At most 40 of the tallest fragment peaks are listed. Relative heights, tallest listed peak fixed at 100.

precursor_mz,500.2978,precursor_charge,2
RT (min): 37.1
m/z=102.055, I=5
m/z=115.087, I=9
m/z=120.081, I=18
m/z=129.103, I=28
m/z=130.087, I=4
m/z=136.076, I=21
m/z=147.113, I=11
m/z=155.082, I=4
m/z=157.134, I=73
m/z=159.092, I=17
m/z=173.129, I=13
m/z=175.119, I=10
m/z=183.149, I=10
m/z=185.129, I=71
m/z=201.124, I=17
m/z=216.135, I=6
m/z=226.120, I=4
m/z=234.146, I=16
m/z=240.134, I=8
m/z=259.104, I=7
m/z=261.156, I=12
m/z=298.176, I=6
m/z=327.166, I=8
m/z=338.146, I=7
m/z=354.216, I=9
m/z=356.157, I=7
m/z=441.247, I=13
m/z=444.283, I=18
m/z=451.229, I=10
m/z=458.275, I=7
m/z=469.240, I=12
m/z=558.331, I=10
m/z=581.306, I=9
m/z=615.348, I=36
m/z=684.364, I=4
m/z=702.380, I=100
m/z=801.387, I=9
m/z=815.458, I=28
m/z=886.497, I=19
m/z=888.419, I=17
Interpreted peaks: 147.113 -> y1, 234.146 -> y2, 444.283 -> y4, 558.331 -> y6, 615.348 -> y7, 702.380 -> y8, 815.458 -> y9, 886.497 -> y10, 185.129 -> b2, 129.103 -> y1-H2O, 130.087 -> y1-NH3, 216.135 -> y2-H2O, 684.364 -> y8-H2O, 157.134 -> a2, 155.082 -> internal GP, 173.129 -> internal IS-CO, 201.124 -> internal IS, 259.104 -> internal SGGG, 298.176 -> internal PLS
Match: IAISGGGPLSK [99%]
Chemical formula: C44H78N12O14 | Neutral mass: 998.581 Da | Residues the ladder does not order: P8-L9

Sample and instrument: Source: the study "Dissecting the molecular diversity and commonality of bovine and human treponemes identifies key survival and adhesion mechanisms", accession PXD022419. Conditions of this sample: organism: Treponema sp. T19; material: cell pellet. Enzyme used for proteolysis: trypsin. Measurements were performed with Q Exactive as the instrument.